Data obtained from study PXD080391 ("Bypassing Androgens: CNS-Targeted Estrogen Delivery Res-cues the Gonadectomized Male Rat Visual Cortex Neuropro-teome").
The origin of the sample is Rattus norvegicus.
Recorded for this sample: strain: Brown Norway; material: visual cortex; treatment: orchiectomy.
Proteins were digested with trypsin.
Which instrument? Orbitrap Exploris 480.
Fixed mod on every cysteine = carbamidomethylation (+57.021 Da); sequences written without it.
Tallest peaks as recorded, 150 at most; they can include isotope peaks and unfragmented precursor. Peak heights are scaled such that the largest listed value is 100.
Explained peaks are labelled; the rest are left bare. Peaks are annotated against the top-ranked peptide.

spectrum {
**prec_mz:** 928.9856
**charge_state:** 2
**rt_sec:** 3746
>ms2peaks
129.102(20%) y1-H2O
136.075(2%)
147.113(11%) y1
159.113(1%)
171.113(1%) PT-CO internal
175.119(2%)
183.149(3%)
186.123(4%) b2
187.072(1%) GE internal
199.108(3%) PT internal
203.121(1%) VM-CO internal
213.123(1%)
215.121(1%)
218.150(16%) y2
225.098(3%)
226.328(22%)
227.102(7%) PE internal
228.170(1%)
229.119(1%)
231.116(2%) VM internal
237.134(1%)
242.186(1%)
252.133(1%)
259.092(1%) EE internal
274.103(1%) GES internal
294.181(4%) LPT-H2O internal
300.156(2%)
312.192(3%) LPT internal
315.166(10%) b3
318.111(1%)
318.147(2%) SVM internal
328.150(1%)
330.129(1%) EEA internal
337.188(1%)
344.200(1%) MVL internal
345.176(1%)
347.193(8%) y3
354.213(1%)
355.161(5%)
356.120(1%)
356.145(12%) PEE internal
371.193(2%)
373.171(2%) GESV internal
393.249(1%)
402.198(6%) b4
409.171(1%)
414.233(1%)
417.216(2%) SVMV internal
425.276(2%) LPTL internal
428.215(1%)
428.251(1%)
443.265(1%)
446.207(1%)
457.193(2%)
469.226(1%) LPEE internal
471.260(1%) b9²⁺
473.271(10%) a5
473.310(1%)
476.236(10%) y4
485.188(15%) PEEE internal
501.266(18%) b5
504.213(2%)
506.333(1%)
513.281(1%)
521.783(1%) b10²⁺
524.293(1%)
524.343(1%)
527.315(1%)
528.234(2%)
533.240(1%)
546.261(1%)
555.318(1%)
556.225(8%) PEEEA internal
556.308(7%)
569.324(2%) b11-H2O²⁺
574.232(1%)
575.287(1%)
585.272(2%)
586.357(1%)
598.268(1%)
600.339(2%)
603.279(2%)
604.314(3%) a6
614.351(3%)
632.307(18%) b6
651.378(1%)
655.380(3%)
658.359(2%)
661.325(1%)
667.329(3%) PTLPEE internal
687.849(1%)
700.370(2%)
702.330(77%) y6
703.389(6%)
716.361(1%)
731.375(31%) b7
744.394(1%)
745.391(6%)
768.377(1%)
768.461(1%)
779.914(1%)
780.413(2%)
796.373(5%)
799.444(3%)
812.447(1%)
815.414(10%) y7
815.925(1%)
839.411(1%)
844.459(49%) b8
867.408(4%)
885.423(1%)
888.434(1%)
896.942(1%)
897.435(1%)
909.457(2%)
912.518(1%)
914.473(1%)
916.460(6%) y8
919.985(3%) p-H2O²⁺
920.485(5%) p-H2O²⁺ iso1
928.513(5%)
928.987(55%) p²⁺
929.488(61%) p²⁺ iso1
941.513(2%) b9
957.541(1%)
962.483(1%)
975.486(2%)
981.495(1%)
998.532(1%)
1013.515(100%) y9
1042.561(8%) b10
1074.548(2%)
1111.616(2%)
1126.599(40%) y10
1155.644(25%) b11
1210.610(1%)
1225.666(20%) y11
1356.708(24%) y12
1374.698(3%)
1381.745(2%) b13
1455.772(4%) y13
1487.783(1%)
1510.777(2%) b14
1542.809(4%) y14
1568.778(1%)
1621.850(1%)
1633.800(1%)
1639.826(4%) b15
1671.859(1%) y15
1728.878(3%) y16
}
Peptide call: KGESVMVLPTLPEEEAK, very strong
Modified residues: none
Calculated mass: 1855.9601 Da
Mass error: -1.9 ppm
Matched intensity: 82%
Bond coverage: 15 of 16
Protein: Peroxiredoxin-6 (Prdx6, O35244)
Position in protein: 183-199
Neutral mass: 1855.957 Da
Probably co-isolated: DLAALGDKVNSLGETAQR, 2+, precursor 929.49. Ions: y1 175.119, b2 229.119, b3 300.156, b4 371.193, y6 661.325, y9 975.486, y10 1074.548, y13 1374.698, y14 1487.783